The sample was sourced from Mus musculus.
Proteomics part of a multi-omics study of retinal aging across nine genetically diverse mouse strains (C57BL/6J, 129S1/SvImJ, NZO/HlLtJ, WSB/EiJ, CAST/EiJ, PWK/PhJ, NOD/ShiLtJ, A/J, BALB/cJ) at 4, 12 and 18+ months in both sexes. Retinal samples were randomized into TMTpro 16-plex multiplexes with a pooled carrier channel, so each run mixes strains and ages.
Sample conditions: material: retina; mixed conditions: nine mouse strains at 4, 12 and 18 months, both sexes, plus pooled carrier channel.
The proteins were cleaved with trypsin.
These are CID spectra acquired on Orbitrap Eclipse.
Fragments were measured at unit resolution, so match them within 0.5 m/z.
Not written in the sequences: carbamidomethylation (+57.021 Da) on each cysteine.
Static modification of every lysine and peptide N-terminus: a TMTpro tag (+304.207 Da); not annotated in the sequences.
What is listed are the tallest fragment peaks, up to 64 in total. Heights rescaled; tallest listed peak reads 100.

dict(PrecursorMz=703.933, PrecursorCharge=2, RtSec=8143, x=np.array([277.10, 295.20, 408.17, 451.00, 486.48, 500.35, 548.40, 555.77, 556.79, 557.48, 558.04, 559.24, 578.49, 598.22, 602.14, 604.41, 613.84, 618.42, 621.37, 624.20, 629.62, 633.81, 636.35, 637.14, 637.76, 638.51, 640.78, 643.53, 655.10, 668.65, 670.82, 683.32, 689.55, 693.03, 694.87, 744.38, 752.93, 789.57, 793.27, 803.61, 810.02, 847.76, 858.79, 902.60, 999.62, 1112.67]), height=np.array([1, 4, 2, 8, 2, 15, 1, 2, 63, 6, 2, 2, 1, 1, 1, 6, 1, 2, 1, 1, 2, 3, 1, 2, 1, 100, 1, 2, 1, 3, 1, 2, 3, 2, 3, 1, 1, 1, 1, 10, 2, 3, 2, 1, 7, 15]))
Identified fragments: 1112.67 b8, 803.61 b5, 999.62 b7, 604.41 y5, 295.20 y2, 689.55 b4, 694.87 p-H2O 2+, 618.42 b3
Likeliest peptide: TVIANPVLYL - 90%
Chemical formula: C61[13C]7H112N12[15N]2O17 | Monoisotopic mass: 1405.8505 Da | Intensity explained: 17% | Bond coverage: 5 of 9 | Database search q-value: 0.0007 | Measured neutral mass: 1405.851 Da | Order taken from the database: T1-I3, P6-V7, Y9-L10